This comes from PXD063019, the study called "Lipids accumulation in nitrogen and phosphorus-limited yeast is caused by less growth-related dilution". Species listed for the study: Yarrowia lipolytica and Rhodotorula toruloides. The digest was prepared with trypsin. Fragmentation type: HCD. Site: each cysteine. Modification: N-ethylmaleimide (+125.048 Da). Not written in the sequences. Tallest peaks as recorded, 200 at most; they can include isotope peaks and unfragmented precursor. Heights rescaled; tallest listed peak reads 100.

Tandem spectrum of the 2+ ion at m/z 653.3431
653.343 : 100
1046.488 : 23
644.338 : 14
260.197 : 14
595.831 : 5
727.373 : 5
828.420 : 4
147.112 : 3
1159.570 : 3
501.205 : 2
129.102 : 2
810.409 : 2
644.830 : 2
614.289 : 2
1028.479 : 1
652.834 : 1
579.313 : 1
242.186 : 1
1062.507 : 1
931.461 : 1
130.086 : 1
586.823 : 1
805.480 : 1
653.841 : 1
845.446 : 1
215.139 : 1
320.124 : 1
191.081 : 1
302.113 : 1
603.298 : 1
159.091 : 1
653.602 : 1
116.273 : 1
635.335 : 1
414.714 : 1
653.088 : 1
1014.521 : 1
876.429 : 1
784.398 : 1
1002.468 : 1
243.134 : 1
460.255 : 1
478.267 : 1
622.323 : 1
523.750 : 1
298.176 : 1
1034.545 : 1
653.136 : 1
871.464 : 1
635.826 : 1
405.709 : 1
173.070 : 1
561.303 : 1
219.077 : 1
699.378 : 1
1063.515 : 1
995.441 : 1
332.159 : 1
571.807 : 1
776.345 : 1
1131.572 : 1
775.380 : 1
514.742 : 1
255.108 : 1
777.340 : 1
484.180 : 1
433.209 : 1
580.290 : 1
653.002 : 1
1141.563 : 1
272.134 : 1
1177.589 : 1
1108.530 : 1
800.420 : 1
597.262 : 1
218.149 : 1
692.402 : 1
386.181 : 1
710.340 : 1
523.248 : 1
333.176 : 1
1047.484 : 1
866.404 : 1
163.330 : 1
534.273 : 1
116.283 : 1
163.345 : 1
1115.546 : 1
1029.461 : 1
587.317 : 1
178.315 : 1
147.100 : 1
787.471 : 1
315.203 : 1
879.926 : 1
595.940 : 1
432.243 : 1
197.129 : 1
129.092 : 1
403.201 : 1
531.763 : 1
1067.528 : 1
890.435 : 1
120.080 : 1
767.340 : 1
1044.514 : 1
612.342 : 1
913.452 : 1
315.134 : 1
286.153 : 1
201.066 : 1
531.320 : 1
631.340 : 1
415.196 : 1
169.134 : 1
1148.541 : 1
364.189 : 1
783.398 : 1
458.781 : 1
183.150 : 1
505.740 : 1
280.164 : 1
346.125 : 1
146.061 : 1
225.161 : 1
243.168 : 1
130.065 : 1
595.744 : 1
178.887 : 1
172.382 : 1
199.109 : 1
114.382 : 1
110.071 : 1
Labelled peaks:
mz,ion
129.102,y1-18
130.086,y1-17
147.112,y1
159.091,imm. W
197.129,int. IT-18
215.139,int. IT
242.186,y2-18
243.168,y2-17
255.108,b2-17
260.197,y2
272.134,b2
302.113,int. TW[+31.9898]-18
320.124,int. TW[+31.9898]
332.159,int. W[+31.9898]L
364.189,b6(2+)
386.181,b3
405.709,b7-18(2+)
414.714,b7(2+)
415.196,int. ITW[+31.9898]-18
433.209,int. ITW[+31.9898]
460.255,y3-18
478.267,y3
484.180,b4-17
501.205,b4
514.742,b8-18(2+)
523.750,b8(2+)
561.303,y4-18
579.313,y4
580.290,b9(2+)
586.823,y9-18(2+)
587.317,y9-17(2+)
595.831,y9(2+)
597.262,b5-17
614.289,b5
644.338,p-18(2+)
644.830,p-17(2+)
653.343,p(2+)
653.841,p(2+)+i
692.402,y5
699.378,a6
710.340,b6-17
727.373,b6
787.471,y6-18
800.420,a7
805.480,y6
810.409,b7-18
828.420,b7
1028.479,b8-18
1029.461,b8-17
1034.545,y8
1046.488,b8
1047.484,b8+i
1131.572,a9
1141.563,b9-18
1159.570,b9
Peptide call: DRNDLITW[+31.9898]LK
P(correct): 0.90
Precursor error: -0.6 ppm
Intensity explained: 88%
Observed mass: 1304.672 Da